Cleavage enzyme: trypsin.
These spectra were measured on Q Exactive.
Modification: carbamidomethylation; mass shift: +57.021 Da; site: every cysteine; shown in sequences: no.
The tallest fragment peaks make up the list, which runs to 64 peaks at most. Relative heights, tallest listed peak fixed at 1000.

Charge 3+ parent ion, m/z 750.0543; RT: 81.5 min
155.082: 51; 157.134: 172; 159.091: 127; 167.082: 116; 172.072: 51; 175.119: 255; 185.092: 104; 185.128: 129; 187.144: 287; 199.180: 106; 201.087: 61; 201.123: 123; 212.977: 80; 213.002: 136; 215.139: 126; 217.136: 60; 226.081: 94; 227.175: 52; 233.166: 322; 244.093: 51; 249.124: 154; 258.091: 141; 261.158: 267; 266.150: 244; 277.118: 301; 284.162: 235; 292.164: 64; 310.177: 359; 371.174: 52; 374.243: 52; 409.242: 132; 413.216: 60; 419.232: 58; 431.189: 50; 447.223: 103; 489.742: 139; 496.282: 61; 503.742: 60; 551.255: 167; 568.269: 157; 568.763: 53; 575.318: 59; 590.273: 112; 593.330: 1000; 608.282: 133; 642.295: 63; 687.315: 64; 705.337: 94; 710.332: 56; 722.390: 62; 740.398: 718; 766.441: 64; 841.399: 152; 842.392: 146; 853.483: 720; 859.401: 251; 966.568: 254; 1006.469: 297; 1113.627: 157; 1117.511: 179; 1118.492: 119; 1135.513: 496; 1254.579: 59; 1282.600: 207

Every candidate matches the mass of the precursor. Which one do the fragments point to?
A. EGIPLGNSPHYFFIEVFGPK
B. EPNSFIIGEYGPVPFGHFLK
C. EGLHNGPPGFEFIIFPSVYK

Select C (EGLHNGPPGFEFIIFPSVYK). Series b and y, matched ions: 0 for A, 0 for B and 17 for C.

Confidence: 99%
Annotated peaks: 593.33: y5, 853.48: y7, 740.40: y6, 1135.51: b11, 310.18: y2, 233.17: int FI-28, 277.12: int FE, 1006.47: b10, 261.16: int FI, 966.57: y8, 859.40: b9, 266.15: int PSV-18, 284.16: int PSV, 1282.60: b12, 1117.51: b11-18, 551.26: b5, 1113.63: y9, 568.27: b11^2, 249.12: int FE-28, 841.40: b9-18, 842.39: b9-17, 608.28: b6, 409.24: y3, 1118.49: b11-17, 167.08: int PS-18, 590.27: b6-18, 199.18: int II-28, 185.09: int PS, 447.22: int PSVY, 705.34: b7, 687.32: b7-18, 292.16: y2-18, 722.39: y6-18, 496.28: y4, 503.74: b10^2, 575.32: y5-18, 227.18: int II, 374.24: int FII, 155.08: int GP, 172.07: int NG